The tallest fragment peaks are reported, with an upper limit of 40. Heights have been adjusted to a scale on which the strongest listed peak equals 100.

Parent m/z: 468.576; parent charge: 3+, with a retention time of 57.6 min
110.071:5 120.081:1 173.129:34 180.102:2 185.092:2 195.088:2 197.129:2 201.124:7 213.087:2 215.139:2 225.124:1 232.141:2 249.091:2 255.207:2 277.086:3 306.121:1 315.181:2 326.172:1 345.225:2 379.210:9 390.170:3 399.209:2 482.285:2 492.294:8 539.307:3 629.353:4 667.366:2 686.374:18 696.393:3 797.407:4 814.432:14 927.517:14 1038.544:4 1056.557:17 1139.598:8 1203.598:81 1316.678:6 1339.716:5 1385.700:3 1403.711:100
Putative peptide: SLM[+15.9949]ELQGHIGRF
Estimated confidence: very high, 99%
Modified residues: oxidation on M3 | Calculated monoisotopic mass: 1402.7027 Da | Explained intensity: 91% | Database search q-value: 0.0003 | Protein's organism: Homo sapiens | Neutral mass: 1402.706 Da
Fragment ions:
1403.711,p+
1203.598,y10+
173.129,a2+
686.374,y6+
1056.557,y9+
814.432,y7+
927.517,y8+
379.210,y3+
1139.598,y10-CH4SO+
492.294,y4+
201.124,b2+
1316.678,y11+
110.071,imm H
1038.544,y9-H2O+
797.407,y7-NH3+
629.353,y5+
277.086,internal-M[+15.9949]E
390.170,internal-LM[+15.9949]E
195.088,internal-GH
399.209,y7-NH3++
249.091,internal-M[+15.9949]E-CO
315.181,y5++
120.081,imm F

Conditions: The sample under study is from Homo sapiens. The sample: run type: fraction series; strain: SK-N-MC expressing HLA-A*02:01; material: cells; health: Ewing sarcoma; treatment: untreated; extract: HLA class I peptides (bb7.2 immunoprecipitation); fraction: 7. Undigested sample; no protease applied. Measured on Orbitrap Fusion.